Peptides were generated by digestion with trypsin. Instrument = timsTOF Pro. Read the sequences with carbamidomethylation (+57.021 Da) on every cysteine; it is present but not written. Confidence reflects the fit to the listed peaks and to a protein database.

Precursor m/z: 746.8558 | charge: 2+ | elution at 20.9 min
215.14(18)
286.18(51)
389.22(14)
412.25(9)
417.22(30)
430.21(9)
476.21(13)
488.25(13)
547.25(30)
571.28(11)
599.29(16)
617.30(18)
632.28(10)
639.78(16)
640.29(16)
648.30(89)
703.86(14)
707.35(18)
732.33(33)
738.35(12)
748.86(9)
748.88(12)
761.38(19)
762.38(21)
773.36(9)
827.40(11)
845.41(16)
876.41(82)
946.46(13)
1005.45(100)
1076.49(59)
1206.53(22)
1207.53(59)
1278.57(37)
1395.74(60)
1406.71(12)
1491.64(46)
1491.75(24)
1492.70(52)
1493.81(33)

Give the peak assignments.
y4 (476.21), y5 +A (547.25), y6 +T (648.30), y7 +L (761.38), y8 +D (876.41), y9 +E (1005.45), y10 +A (1076.49), y11 +M (1207.53), y12 +A (1278.57), y12^2 (639.78), b3 +TLA (286.18), b4 +M (417.22), b5 +A (488.25), b6 +E (617.30), b7 +D (732.33), b8 +L (845.41), b9 +T (946.46), b6-H2O (599.29), b8-H2O (827.40), a4 (389.22), precursor-NH3^2 (738.35), precursor (1492.70)

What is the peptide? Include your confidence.
TLAMAEDLTAN[Deamidated]GER
Assignment confidence: 90%

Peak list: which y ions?
y4, y5, y6, y7, y8, y9, y10, y11 and y12.